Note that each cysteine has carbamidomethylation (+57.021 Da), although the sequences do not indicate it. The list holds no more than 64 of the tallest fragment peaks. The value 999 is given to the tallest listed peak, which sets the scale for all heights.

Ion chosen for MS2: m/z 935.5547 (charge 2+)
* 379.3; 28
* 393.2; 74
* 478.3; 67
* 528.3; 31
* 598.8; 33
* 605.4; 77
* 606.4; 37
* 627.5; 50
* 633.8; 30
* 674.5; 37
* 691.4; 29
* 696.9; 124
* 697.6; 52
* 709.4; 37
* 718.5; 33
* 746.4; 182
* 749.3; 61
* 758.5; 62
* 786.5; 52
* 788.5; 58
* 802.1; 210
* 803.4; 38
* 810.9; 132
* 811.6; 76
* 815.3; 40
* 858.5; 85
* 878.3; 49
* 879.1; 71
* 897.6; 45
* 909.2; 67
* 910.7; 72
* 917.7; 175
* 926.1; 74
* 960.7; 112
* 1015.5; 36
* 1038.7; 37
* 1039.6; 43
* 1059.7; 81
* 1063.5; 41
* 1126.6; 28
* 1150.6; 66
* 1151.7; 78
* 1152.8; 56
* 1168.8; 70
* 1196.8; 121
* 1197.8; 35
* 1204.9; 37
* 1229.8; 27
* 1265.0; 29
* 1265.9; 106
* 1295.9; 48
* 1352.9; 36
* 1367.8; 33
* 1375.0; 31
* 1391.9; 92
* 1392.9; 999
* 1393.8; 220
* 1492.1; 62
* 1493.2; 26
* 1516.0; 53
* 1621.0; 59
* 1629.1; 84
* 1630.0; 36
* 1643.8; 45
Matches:
#1 LK[Label:13C(6)15N(2)]EVPVHVELISYISK[Label:13C(6)15N(2)] (0.99)
Mods: a heavy SILAC label on K2 and a heavy SILAC label on K16 | Calculated monoisotopic mass: 1869.0946 Da | Error: +0.1 ppm | Matched intensity: 67% | Protein: Uncharacterized protein (NWMN_0647, A0A0H3K6N5) | Residues: 82-97 | Taxon: Staphylococcus aureus | Residues the ladder does not order: none
Matched peaks: 605.4 = y(5) | 718.5 = y(6) | 960.7 = y(8) | 1059.7 = y(9) | 1196.8 = y(10) | 1295.9 = y(11) | 1392.9 = y(12) | 696.9 = y(12)++ | 1492.1 = y(13) | 746.4 = y(13)++ | 1621.0 = y(14) | 810.9 = y(14)++ | 879.1 = y(15)++ | 379.3 = b(3) | 478.3 = b(4) | 674.5 = b(6) | 811.6 = b(7) | 910.7 = b(8) | 1039.6 = b(9) | 1152.8 = b(10) | 1265.9 = b(11) | 1352.9 = b(12) | 1516.0 = b(13) | 1629.1 = b(14) | 858.5 = b(15)++ | 1375.0 = y(12)-H2O | 802.1 = y(14)-H2O++ | 606.4 = y(5) isotope | 1197.8 = y(10) isotope | 1393.8 = y(12) isotope | 1493.2 = y(13) isotope | 1630.0 = b(14) isotope

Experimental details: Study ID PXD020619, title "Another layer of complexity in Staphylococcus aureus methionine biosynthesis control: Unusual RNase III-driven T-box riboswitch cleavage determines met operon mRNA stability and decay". The specimen is from Staphylococcus aureus subsp. aureus str. Newman. Sample conditions: strain: Newman; material: cells; medium: chemically defined medium without methionine; treatment: methionine addition after methionine deprivation; dose: 10 mM methionine. The digesting enzyme was trypsin. Fragments were measured at unit resolution, so match them within 0.5 m/z.